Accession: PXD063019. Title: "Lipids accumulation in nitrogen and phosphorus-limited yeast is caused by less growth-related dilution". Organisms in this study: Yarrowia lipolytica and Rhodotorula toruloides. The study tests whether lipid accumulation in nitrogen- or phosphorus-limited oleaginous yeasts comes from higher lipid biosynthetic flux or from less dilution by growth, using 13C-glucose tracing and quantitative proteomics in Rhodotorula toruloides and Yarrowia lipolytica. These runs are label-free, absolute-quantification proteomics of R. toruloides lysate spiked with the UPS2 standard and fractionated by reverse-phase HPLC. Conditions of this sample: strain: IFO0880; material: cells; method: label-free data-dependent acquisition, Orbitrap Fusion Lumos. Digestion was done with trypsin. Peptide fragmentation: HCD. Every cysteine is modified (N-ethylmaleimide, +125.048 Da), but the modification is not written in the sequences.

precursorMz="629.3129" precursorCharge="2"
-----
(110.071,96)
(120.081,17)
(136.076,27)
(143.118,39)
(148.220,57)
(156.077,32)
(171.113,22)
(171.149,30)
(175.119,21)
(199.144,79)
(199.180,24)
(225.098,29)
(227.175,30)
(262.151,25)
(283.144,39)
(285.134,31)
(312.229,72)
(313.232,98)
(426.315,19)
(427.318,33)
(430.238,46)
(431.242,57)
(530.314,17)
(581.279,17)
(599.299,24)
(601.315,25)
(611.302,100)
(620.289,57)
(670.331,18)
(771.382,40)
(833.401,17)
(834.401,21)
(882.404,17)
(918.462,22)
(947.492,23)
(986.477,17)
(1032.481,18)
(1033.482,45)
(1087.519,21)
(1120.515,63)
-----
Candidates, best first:
1) AVTSQTASVWAH: confident
Elemental formula: C55H84N16O18; Matched intensity: 23%; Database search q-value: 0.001; Measured neutral mass: 1256.611 Da; Order taken from the database: A1-V2, S4-Q5, S8-A11
Peak annotations:
110.071  Imm-H
143.118  a2
156.077  y1
171.113  b2
581.279  y5-H2O
599.299  y5
670.331  y6
771.382  y7
882.404  y8-NH3
986.477  y9
1087.519  y10